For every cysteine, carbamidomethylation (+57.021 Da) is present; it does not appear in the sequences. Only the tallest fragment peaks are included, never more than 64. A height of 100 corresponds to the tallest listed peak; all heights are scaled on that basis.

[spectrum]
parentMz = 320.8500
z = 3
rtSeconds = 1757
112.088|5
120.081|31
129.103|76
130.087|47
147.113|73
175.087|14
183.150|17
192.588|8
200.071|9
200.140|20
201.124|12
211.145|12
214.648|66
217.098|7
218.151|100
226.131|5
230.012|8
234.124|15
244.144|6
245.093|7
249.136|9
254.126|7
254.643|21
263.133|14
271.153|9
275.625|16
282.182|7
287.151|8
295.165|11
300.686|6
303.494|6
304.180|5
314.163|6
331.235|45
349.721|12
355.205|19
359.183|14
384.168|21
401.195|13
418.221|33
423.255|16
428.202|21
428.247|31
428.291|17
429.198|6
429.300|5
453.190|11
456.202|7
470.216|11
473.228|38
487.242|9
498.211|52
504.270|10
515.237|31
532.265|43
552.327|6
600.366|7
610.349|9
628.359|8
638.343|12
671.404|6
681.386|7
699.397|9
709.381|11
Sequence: NFRNPLAK with an M+1 precursor
Assignment confidence: 85%
Could also be: none
Formula: C43H70N14O11
Theoretical neutral mass: 958.5348 Da
From protein: Alpha-enolase (ENO1, P06733)
Location: 427-434
Organism: Homo sapiens
Neutral mass: 959.528 Da (M+1 peak)
Residues whose order the peaks leave open: none
Matched peaks: 218.151 -> y2, 129.103 -> y1-18, 147.113 -> y1, 214.648 -> y4(2+), 130.087 -> y1-17, 331.235 -> y3, 532.265 -> b4, 418.221 -> b3, 120.081 -> Imm-F, 515.237 -> b4-17, 200.140 -> y2-18, 428.291 -> y4, 183.150 -> PL-28 internal, 423.255 -> y7(2+), 234.124 -> a2, 401.195 -> b3-17, 211.145 -> PL internal, 349.721 -> y6(2+), 201.124 -> y2-17, 504.270 -> a4, 271.153 -> RN internal, 282.182 -> PLA internal, 245.093 -> b2-17, 112.088 -> Imm-R-17, 304.180 -> FR internal

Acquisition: Species: Homo sapiens. The digesting enzyme was trypsin. Fragmentation technique: HCD.